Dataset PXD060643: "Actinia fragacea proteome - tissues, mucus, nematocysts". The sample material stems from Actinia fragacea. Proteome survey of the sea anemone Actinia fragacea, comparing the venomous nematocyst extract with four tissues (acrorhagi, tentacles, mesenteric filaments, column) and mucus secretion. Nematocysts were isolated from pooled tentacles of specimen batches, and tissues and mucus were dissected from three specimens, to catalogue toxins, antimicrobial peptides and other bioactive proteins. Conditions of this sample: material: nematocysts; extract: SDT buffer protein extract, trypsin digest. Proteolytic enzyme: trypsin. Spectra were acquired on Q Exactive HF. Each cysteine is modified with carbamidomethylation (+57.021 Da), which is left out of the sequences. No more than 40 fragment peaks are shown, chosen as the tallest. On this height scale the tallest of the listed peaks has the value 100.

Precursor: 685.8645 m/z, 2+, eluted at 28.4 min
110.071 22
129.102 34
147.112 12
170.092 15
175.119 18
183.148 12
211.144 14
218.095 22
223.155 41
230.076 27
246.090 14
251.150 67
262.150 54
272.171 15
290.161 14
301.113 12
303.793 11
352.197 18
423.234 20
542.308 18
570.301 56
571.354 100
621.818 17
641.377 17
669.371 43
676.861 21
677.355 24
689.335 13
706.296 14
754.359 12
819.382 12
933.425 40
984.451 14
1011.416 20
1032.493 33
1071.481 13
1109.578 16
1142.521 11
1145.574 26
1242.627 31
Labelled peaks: 175.119 y1; 262.150 y2; 706.296 y6; 819.382 y7; 933.425 y8; 1032.493 y9; 1145.574 y10; 1242.627 y11; 621.818 y11++; 1109.578 b10; 676.861 parent-H2O++; 677.355 parent-NH3++
Interpretation: KPLVNLEAEDSR
Reliability: 0.99
Alternatives: nothing close
Mods: none | Elemental formula: C58H99N17O21 | Calculated monoisotopic mass: 1369.7201 Da | Precursor mass error: -4.2 ppm | Bond coverage: 8 of 11 | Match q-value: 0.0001 | Observed mass: 1369.714 Da